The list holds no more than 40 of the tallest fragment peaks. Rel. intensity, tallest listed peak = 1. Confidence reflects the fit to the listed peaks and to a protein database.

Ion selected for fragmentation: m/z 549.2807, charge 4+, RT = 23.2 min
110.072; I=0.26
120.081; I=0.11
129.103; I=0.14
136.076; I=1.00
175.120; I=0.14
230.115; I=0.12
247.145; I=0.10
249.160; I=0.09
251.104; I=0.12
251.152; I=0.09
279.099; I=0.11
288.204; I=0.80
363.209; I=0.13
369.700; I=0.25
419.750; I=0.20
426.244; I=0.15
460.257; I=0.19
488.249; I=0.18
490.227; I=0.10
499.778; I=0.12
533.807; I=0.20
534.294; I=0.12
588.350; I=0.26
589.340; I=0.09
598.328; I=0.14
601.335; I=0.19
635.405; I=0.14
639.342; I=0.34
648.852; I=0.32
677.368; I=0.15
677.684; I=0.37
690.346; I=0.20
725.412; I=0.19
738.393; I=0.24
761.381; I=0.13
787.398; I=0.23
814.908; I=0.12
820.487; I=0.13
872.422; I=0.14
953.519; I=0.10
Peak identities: y1 = 175.120 | y2 = 288.204 | y4 = 460.257 | y5 = 588.350 | y6 = 725.412 | y6++ = 363.209 | y7++ = 419.750 | y8 = 953.519 | y9++ = 533.807 | y10++ = 598.328 | y11++ = 648.852 | y16+++ = 639.342 | y17+++ = 677.684 | b2 = 279.099 | y7-H2O = 820.487 | a2 = 251.104 | internal LH = 251.152 | immonium H = 110.072 | immonium F = 120.081 | immonium Y = 136.076
Proposed sequence: YDFRNTTTEIDLHKGDLR (near certain)
PTMs: none | Precursor error: +5.6 ppm | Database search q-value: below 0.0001
Another precursor seems to contribute: SDRVTVEVASLDEAR, 3+, precursor 549.62. Ions: y4 = 490.227 | y6 = 690.346 | y7 = 761.381 | b7 = 787.398

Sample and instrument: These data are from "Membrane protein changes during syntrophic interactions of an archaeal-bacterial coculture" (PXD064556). Organisms in this study: Nitratidesulfovibrio vulgaris str. Hildenborough and Methanococcus maripaludis S2. Experimental condition: material: whole cells; medium: CCMA medium, anaerobic, 37 °C; time: stationary phase. Cleaved with trypsin. Instrument = Orbitrap Exploris 480; fragmentation = HCD.